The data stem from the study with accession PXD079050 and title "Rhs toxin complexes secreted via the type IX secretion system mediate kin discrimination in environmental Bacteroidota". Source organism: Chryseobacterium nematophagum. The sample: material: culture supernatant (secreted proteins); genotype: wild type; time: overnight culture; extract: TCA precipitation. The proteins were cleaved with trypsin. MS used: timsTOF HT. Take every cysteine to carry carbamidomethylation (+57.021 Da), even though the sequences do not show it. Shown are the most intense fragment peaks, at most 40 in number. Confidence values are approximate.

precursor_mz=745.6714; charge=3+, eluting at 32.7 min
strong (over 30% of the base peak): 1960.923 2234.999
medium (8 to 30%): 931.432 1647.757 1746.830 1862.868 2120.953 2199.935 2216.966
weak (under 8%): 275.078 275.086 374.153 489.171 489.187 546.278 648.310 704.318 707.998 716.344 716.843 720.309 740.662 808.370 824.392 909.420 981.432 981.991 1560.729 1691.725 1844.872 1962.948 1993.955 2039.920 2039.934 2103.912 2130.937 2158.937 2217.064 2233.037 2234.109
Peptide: NCVDVSEHQEKTFDHFSR (confidence 99%)
PTMs: only the fixed ones
Calculated monoisotopic mass: 2233.9811 Da
Mass error: +5.0 ppm
Matched intensity: 66%
Cleavages seen: 10 of 17
Assigned peaks: 275.078 = b2; 374.153 = b3; 489.171 = b4; 546.278 = y4; 716.344 = y11++; 716.843 = y11++ M+1; 808.370 = y6; 824.392 = y13++; 909.420 = y7; 931.432 = y15++; 1560.729 = y12; 1647.757 = y13; 1746.830 = y14; 1960.923 = y16; 2103.912 = y17-NH3; 2120.953 = y17; 2234.999 = parent